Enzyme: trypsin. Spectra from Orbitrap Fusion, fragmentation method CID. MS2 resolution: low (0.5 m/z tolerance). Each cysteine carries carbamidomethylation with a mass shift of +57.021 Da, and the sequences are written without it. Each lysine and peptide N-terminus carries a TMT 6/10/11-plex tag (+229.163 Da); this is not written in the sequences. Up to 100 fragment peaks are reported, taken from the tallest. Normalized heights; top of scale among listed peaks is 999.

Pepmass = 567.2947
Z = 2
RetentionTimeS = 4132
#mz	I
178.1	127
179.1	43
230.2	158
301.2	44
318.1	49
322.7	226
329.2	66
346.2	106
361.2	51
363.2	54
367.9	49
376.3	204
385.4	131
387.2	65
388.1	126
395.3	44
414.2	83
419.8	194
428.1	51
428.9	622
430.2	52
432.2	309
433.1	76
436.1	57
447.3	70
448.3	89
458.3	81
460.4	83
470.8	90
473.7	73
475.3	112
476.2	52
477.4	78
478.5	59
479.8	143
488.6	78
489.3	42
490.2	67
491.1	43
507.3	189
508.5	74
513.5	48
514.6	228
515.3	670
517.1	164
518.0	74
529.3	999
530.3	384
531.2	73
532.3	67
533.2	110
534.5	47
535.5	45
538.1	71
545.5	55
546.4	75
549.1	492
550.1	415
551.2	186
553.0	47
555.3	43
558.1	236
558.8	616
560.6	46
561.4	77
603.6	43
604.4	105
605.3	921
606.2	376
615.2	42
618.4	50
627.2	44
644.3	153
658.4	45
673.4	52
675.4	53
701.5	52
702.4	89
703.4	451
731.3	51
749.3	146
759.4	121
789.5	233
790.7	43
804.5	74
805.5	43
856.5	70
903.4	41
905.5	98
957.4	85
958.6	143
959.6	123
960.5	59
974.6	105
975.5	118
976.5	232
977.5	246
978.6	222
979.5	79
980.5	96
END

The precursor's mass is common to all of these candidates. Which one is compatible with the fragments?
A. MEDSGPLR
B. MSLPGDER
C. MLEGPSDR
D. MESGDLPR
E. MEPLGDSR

The answer is MEDSGPLR, option A.

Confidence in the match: probable, 85%
What each peak is: 385.4 y3; 529.3 y5; 644.3 y6; 322.7 y6++; 361.2 b1; 490.2 b2; 605.3 b3; 749.3 b5; 731.3 b5-H2O; 530.3 y5 M+1; 606.2 b3 M+1